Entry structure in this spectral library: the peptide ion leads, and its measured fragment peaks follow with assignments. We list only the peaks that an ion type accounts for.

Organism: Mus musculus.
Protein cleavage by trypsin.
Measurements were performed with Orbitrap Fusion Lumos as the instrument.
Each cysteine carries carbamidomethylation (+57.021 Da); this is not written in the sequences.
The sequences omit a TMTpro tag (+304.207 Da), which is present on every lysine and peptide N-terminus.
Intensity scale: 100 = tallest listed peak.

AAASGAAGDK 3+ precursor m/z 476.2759
    216.097; 4 int(ASG)
    226.163; 5 y1(2+)
    244.092; 6 int(AGD)
    305.214; 81 intact tag
    348.256; 12 a1
    376.251; 52 b1
    447.288; 69 b2
    451.319; 100 y1
    518.324; 28 b3
    548.331; 14 y2-18
    566.346; 16 y2
    587.346; 53 b4-18
    605.356; 17 b4
    623.367; 34 y3
    634.381; 4 a5
    644.368; 13 b5-18
    662.378; 81 b5
    694.404; 6 y4
    705.420; 7 a6
    733.417; 23 b6
Probability correct: 99%

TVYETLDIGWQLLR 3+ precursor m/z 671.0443
    136.075; 35 Imm-Y
    159.091; 15 Imm-W
    175.118; 22 y1
    288.202; 10 y2
    305.214; 20 intact tag
    406.261; 25 b1
    505.330; 72 b2
    529.345; 14 y4
    668.393; 54 b3
    715.424; 27 y5
    772.445; 100 y6
    797.435; 55 b4
    880.464; 48 b5-18
    885.528; 41 y7
    898.483; 33 b5
    1000.554; 57 y8
    1113.638; 11 y9
    1126.592; 33 b7
    1214.687; 9 y10
Probability correct: 99%

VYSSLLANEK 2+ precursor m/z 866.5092
    136.075; 44 Imm-Y
    305.214; 100 intact tag
    376.287; 36 a1
    404.282; 71 b1
    451.320; 82 y1
    567.346; 26 b2
    694.403; 29 y3
    741.408; 28 b4
    765.440; 36 y4
    854.494; 30 b5
    878.527; 23 y5
Probability correct: 99%